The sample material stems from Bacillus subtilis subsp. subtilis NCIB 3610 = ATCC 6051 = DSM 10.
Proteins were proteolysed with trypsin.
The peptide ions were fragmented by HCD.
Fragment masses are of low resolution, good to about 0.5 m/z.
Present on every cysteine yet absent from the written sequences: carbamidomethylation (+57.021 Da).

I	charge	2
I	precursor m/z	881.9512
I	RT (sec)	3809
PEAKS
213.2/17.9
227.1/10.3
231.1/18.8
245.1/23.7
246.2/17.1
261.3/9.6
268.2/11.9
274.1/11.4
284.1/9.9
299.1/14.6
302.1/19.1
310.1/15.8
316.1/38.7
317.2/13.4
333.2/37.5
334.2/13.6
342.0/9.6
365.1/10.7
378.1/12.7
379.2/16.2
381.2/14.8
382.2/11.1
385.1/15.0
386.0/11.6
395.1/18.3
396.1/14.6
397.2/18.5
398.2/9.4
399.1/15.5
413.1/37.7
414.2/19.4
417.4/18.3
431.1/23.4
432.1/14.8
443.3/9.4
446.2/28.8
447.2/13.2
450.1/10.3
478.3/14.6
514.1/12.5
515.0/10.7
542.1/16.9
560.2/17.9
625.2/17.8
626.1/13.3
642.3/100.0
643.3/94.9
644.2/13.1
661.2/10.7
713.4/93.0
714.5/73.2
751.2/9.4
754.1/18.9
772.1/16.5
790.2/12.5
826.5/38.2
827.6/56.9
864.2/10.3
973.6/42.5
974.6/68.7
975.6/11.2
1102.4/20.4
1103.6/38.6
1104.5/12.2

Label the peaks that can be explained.
  227.1 b2-18
  245.1 b2
  316.1 y3-17
  333.2 y3
  413.1 b3-18
  431.1 b3
  446.2 y4
  542.1 b4-18
  560.2 b4
  642.3 y6
  661.2 b5
  713.4 y7
  790.2 b6
  826.5 y8
  973.6 y9
  1102.4 y10

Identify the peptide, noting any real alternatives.
EDWETEFLAPVLSVK
Match confidence: 0.99

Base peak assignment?
The identity of the m/z 642.3 peak is y6: the last 6 residues (PVLSVK), charge 1+.

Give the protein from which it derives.
Gamma-glutamyl phosphate reductase (proA, P39821), residues 305 to 319.